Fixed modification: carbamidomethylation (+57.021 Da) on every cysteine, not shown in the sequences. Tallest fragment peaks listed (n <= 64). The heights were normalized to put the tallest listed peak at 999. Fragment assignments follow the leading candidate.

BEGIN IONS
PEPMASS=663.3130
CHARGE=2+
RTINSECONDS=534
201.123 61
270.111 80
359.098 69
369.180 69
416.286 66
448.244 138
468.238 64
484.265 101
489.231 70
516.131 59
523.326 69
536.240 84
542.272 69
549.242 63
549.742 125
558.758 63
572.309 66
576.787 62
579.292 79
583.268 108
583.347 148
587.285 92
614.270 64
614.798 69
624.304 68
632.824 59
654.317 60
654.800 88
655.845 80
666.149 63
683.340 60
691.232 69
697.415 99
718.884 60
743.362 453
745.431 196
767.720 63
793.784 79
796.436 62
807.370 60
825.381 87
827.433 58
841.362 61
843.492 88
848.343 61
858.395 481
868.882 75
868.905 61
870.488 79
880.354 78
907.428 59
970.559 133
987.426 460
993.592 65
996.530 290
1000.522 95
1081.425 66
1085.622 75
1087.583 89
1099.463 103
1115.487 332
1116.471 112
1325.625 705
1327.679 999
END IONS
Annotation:
1325.625,precursor
858.395,y7
987.426,y8
743.362,y6
1115.487,y9
549.742,y9-NH3^2
583.268,b5
484.265,y4
654.800,precursor-NH3^2
614.798,y10^2
468.238,b4
549.242,y9-H2O^2
841.362,y7-NH3
654.317,precursor-H2O^2
Sequences that fit: {"PLQEDCVATHR": "secure"}
Chemical formula: C54H88N18O19S; Theoretical neutral mass: 1324.6194 Da; Precursor mass error: -6.0 ppm; Matched intensity: 38%; Bonds covered: 6 of 10; From protein: Hexokinase-2 (Hk2, O08528); Protein's organism: Mus musculus; Neutral mass: 1324.611 Da; Cleavage: one end was not made by the enzyme; Residues the ladder does not order: C6-V7, A8-R11

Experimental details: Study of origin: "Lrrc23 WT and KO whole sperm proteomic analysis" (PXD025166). Taxon: Mus musculus. Experimental condition: material: sperm; genotype: wild type; extract: urea lysate, trypsin digest. The proteins were cleaved with trypsin. Spectrometer: timsTOF Pro.